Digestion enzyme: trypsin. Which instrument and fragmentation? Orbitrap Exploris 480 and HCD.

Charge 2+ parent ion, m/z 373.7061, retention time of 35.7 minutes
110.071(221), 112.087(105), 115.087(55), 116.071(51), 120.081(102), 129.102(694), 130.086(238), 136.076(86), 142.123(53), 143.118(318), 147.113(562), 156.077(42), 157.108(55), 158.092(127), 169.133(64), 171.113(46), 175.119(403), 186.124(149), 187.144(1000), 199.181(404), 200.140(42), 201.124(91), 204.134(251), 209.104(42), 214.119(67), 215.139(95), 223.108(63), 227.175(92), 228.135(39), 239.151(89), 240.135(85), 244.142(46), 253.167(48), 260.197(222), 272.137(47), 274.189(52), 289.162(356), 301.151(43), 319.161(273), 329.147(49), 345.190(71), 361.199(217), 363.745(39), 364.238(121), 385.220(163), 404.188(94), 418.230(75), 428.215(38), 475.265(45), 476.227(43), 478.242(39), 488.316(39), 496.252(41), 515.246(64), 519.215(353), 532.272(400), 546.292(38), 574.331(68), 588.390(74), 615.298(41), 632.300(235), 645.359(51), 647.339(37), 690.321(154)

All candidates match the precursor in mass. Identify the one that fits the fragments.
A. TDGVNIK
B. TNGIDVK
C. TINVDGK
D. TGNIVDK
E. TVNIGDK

The answer is C. b and y ion matches: 3 for A, 2 for B, 7 for C, 2 for D and 5 for E.

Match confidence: 0.99
Assigned peaks:
187.144,a2
129.102,y1-H2O
147.113,y1
532.272,y5
319.161,y3
204.134,y2
130.086,y1-NH3
186.124,y2-H2O
215.139,b2
418.230,y4
515.246,y5-NH3
645.359,y6
329.147,int. NVD
301.151,y3-H2O